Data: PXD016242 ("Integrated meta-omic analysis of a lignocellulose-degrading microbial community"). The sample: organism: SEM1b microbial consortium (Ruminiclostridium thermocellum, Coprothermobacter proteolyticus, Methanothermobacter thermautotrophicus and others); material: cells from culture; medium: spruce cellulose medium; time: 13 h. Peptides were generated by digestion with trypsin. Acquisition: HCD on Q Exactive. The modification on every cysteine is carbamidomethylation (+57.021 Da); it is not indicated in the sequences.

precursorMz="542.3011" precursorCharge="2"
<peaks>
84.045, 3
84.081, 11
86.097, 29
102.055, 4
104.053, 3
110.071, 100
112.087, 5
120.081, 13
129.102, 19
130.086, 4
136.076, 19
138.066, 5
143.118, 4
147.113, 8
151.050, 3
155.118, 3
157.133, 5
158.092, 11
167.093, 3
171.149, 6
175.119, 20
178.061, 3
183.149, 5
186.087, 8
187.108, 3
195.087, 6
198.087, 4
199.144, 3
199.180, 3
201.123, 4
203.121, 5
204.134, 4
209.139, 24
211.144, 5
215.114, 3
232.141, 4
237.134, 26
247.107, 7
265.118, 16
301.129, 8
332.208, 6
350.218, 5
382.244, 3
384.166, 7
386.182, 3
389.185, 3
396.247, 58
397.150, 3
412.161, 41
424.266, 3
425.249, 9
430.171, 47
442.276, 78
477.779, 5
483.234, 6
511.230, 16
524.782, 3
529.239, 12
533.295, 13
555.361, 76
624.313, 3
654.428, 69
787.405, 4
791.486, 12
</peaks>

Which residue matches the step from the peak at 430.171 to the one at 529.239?
For a gap of 99.068, the match is valine (V), with residue mass 99.068.

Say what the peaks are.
[(84.05, "immonium E-H2O"), (86.10, "immonium L/I"), (102.06, "a1"), (110.07, "immonium H"), (112.09, "immonium R-NH3"), (136.08, "immonium Y"), (158.09, "y1-NH3"), (175.12, "y1"), (183.15, "int. IP-CO"), (209.14, "int. HV-CO"), (211.14, "int. IP"), (215.11, "y2-NH3"), (232.14, "y2"), (237.13, "int. HV"), (265.12, "a2"), (301.13, "int. YH"), (350.22, "int. HVI"), (396.25, "y7++"), (412.16, "b3-H2O"), (424.27, "y4-H2O"), (425.25, "y4-NH3"), (430.17, "b3"), (442.28, "y4"), (477.78, "y8++"), (511.23, "b4-H2O"), (529.24, "b4"), (533.30, "precursor-H2O++"), (555.36, "y5"), (624.31, "b5-H2O"), (654.43, "y6"), (791.49, "y7")]

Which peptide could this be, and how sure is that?
EYHVIPLGR (99%)

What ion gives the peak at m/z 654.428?
At m/z 654.428 the ion is y6, which denotes the last 6 residues (VIPLGR), charge 1+.

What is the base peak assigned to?
That's immonium H at m/z 110.071, in other words the immonium ion of histidine.

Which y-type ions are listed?
y1, y2, y4, y5, y6, y7 and y8.